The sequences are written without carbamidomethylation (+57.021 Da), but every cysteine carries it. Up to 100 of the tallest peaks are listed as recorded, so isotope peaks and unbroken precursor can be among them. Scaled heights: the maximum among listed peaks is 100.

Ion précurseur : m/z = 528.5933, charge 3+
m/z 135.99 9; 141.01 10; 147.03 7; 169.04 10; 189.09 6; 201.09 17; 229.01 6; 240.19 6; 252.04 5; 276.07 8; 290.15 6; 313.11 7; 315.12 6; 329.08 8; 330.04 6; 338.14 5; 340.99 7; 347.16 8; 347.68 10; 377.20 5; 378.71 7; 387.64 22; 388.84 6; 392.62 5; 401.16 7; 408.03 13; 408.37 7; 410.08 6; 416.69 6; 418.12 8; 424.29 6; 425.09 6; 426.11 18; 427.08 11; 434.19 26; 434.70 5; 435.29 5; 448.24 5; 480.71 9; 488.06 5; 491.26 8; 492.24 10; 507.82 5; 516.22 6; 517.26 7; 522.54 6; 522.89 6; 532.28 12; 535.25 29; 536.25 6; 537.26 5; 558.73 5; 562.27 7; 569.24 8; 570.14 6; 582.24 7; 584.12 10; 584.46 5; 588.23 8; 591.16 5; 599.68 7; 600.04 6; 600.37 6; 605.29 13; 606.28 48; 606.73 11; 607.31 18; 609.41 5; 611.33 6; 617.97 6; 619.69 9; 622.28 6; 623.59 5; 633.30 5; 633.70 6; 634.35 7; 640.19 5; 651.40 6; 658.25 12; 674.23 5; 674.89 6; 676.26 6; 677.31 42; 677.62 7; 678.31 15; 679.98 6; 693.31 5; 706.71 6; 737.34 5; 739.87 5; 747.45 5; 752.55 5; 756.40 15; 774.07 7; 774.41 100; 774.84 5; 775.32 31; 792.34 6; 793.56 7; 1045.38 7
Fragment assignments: immonium Y at 135.99; b2 at 189.09; y2 at 276.07; b3 at 290.15; b4-H2O at 329.08; b4 at 347.16; y3 at 377.20; y8^2 at 387.64; y4 at 434.19; y10^2 or b10-H2O^2 at 480.71; y5-H2O at 517.26; y5 at 535.25; y5 13C at 536.25; y11^2 at 562.27; y6 at 606.28; y12^2 at 619.69; y7 at 677.31; y8-H2O at 756.40; y8 at 774.41; b8-H2O at 792.34
Proposed peptide: STTGNYSVPAATGTTR [99%]
Chemical formula: C65H106N20O26 | Calculated mass: 1582.7587 Da | Precursor mass error: -0.4 ppm | Share of listed intensity explained: 38% | Source protein: Carboxysome assembly protein CcmM (Tery_3849, Q10XY3) | Protein positions: 320-335 | Organism: Trichodesmium erythraeum

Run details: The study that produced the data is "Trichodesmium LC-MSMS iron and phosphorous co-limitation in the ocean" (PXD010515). Taxonomy: Trichodesmium erythraeum IMS101. The sample: strain: IMS101. The proteins had been digested by trypsin. Spectra were acquired on Orbitrap Fusion. MS2 resolution: low (0.5 m/z tolerance).